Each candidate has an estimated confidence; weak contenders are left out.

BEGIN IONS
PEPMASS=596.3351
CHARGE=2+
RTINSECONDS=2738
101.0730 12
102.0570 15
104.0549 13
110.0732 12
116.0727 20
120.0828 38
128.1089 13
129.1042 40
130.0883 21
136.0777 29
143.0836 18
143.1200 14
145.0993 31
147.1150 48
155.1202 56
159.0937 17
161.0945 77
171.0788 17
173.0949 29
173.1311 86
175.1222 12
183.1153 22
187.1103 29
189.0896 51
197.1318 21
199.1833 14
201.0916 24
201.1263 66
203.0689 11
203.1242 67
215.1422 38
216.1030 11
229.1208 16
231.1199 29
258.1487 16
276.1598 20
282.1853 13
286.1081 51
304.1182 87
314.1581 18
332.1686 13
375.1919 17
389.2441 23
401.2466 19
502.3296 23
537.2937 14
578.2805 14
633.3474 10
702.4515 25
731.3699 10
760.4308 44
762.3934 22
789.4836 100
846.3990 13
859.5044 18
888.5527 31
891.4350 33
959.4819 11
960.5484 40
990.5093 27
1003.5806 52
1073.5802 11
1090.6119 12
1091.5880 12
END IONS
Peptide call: TSDVSSILIEK (near certain, 99%)
Modified residues: none
Molecular formula: C51H90N12O20
Calculated mass: 1190.6394 Da
Precursor error: +13.6 ppm
Backbone bonds with an ion: 9 of 10
From protein: Aminopeptidase P family protein (ykvY, A0A1D2LE84)
Position in protein: 95-105
Neutral mass: 1190.656 Da
Stretches of unproven order: S6-I7
Interpreted peaks:
789.4836 → y7
304.1182 → b3
161.0945 → a2
1003.5806 → y9
189.0896 → b2
286.1081 → b3-H2O
147.1150 → y1
129.1042 → y1-H2O
888.5527 → y8
702.4515 → y6
502.3296 → y4
389.2441 → y3
130.0883 → y1-NH3
276.1598 → y2
401.2466 → internal SSIL
171.0788 → b2-H2O
258.1487 → y2-H2O
102.0570 → imm. E
537.2937 → y10-NH3 2+
1090.6119 → y10
1073.5802 → y10-NH3
Likely co-fragmented peptide: VMTVGDTQLVK (2+), giving b2 231.1199, b3 332.1686, y7 760.4308, y8 859.5044, y9 960.5484, y10 1091.5880

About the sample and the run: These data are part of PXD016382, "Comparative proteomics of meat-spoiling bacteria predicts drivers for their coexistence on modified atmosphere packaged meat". Sample details: material: bacterial cells; medium: meat simulation medium; time: exponential growth phase. The peptides come from proteins digested with trypsin. For these measurements the instrument was Q Exactive HF-X and fragmentation was done by HCD.